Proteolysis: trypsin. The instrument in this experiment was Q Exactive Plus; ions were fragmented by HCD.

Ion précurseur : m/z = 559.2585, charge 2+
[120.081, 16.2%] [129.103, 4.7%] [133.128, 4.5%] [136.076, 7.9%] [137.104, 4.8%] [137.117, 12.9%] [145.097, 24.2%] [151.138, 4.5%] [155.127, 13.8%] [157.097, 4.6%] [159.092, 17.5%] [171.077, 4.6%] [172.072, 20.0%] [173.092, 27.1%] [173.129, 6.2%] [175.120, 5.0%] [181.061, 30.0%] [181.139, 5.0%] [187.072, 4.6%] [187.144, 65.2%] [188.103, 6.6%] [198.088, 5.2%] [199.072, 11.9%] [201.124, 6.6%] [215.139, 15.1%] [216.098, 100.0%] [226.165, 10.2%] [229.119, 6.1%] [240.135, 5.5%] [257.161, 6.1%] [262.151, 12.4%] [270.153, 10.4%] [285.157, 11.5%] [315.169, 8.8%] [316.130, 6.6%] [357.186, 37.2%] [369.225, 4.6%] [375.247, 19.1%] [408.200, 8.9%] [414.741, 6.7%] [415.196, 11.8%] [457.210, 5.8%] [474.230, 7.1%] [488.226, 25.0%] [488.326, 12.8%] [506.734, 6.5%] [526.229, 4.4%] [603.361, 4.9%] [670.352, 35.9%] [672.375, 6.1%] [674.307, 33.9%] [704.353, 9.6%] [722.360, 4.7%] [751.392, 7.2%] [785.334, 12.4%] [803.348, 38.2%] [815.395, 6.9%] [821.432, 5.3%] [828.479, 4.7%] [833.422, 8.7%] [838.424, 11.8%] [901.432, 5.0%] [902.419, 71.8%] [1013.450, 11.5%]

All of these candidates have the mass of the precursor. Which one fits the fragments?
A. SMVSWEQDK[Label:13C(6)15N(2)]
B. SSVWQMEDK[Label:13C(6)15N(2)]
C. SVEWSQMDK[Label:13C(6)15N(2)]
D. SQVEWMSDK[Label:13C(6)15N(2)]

D, which is SQVEWMSDK[Label:13C(6)15N(2)].

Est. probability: 99%
Ions assigned:
216.098 → b2
902.419 → y7
803.348 → y6
357.186 → y3
674.307 → y5
488.226 → y4
159.092 → immonium W
155.127 → y1
137.117 → y1-H2O
785.334 → y6-H2O
199.072 → b2-NH3
415.196 → int VEW
1013.450 → y8-NH3
270.153 → y2
315.169 → b3
201.124 → int VE-CO
188.103 → a2
316.130 → int EW
506.734 → y8-H2O++
229.119 → int VE
198.088 → b2-H2O